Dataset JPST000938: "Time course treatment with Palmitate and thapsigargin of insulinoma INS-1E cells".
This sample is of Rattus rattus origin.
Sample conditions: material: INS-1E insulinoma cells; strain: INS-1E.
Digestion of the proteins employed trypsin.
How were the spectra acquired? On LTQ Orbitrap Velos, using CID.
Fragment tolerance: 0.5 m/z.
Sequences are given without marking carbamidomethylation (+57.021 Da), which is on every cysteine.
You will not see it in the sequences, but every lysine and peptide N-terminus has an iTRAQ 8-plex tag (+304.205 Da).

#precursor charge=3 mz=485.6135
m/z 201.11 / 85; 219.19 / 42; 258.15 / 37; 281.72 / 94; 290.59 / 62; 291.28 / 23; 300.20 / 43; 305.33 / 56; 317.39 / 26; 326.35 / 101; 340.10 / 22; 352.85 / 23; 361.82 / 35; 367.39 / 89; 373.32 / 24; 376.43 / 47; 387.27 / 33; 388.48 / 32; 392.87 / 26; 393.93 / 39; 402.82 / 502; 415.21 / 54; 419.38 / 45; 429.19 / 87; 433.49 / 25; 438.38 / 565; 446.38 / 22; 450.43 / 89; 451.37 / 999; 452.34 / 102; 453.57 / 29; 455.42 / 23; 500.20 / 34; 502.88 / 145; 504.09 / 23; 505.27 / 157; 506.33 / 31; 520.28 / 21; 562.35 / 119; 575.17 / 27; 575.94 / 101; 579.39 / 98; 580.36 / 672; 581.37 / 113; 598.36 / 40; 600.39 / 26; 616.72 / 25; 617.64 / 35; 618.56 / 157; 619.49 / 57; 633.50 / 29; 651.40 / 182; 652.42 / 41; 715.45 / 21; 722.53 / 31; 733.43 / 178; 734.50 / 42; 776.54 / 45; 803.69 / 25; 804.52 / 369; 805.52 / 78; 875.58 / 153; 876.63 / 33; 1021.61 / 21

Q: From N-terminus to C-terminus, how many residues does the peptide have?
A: Its length is 8 residues.

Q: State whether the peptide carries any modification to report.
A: The answer is no.

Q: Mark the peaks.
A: y1 = 451.37; y2 = 580.36; y3 = 651.40; y3^2+ = 326.35; y4 = 722.53; y4^2+ = 361.82; y5^2+ = 419.38; b1 = 376.43; b2 = 505.27; b3 = 618.56; b4 = 733.43; b4^2+ = 367.39; b5 = 804.52; b5^2+ = 402.82; b6 = 875.58; b6^2+ = 438.38; b7^2+ = 502.88; y2-H2O = 562.35; y3-H2O = 633.50; b3-H2O = 600.39; b4-H2O = 715.45; b6-H2O^2+ = 429.19; y1 M+1 = 452.34; b2 M+1 = 506.33; y2 M+1 = 581.37; b3 M+1 = 619.49; y3 M+1 = 652.42; b4 M+1 = 734.50; b5 M+1 = 805.52; b6 M+1 = 876.63

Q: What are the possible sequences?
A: AELDAAEK (confident)